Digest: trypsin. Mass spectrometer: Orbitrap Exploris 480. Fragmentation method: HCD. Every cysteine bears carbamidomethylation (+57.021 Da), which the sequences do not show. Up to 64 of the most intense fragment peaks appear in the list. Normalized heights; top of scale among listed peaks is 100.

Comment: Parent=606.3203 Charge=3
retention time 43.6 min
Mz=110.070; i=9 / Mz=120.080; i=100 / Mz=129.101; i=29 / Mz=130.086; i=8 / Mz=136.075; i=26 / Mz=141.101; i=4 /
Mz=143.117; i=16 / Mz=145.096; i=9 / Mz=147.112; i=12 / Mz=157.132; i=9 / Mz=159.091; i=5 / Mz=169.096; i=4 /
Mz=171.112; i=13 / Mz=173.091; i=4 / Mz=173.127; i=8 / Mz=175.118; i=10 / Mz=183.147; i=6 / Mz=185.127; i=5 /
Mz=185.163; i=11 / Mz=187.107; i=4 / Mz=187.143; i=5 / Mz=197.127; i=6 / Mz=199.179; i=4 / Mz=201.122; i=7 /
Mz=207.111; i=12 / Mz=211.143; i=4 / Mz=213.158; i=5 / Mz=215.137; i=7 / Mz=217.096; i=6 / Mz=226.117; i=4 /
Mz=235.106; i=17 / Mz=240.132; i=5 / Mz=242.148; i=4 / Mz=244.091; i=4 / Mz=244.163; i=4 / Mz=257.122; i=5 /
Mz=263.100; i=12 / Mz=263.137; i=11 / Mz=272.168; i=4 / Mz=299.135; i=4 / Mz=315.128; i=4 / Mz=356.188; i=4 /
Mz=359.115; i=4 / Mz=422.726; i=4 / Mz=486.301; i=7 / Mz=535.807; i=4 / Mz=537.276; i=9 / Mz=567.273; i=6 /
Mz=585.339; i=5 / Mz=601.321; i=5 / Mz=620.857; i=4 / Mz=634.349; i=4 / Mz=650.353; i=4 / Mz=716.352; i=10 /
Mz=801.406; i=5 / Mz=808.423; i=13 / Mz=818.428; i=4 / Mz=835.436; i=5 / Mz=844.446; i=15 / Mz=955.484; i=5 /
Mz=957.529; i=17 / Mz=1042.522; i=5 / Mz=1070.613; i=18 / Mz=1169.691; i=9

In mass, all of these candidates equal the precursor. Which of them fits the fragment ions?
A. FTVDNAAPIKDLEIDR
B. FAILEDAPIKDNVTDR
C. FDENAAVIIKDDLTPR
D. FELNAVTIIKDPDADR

Answer C: FDENAAVIIKDDLTPR. Totals of matched b and y ions: 4 for A, 2 for B, 15 for C and 2 for D.

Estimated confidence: 99%
Fragment assignments: 120.080 = immonium F, 1070.613 = y9, 235.106 = a2, 957.529 = y8, 143.117 = internal AV-CO, 844.446 = y7, 171.112 = internal AV, 263.100 = b2, 185.163 = internal VI-CO, 716.352 = y6, 175.118 = y1, 1169.691 = y10, 215.137 = internal LT, 486.301 = y4, 197.127 = internal LT-H2O, 601.321 = y5, 835.436 = y15²⁺, 257.122 = internal NAA, 213.158 = internal VI, 955.484 = b9-H2O, 187.143 = internal LT-CO, 585.339 = y10²⁺, 242.148 = internal AAV, 244.091 = internal EN, 272.168 = y2, 422.726 = y7²⁺, 359.115 = internal DEN, 315.128 = internal ENA, 535.807 = y9²⁺, 356.188 = y3-NH3, 620.857 = y11²⁺